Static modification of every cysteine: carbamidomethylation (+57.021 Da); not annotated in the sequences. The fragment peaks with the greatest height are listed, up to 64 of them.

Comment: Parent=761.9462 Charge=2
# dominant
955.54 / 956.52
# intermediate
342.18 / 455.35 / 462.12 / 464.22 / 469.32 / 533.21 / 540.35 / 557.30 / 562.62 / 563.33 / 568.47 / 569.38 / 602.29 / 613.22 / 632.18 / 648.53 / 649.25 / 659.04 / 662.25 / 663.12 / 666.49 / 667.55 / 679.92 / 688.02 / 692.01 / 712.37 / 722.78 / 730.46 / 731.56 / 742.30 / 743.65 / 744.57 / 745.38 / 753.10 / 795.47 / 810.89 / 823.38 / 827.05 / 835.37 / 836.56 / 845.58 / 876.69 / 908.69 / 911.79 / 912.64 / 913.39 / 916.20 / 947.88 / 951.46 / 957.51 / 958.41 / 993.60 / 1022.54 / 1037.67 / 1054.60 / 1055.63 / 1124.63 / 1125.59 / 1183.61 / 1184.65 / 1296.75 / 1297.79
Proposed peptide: ILLEVPDNVLIER 99%
Molecular formula: C69H119N17O21; Calculated monoisotopic mass: 1521.8766 Da; Precursor error: +0.8 ppm; Cleavages seen: 6 of 12; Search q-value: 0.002; Source protein: adenylate kinase (KP509_22G056000, A0A8T2S7E9); Position in protein: 189-201; Species: Ceratopteris richardii; Observed mass: 1521.878 Da
Interpreted peaks: 955.54 [y8]; 956.52 [y8 isotope]; 568.47 [b5]; 753.10 [precursor-18^2]; 649.25 [y11^2]; 469.32 [b4]; 540.35 [a5]; 993.60 [b9]; 569.38 [b5 isotope]; 1054.60 [y9]; 1183.61 [y10]; 1184.65 [y10 isotope]; 743.65 [y6]; 1037.67 [y9-17]; 1296.75 [y11]

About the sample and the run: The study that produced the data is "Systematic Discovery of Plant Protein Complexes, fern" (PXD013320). Sampled organism(s): Ceratopteris richardii. The protein sample was treated with trypsin for digestion. These spectra were measured on Orbitrap Fusion. Fragment tolerance: 0.5 m/z.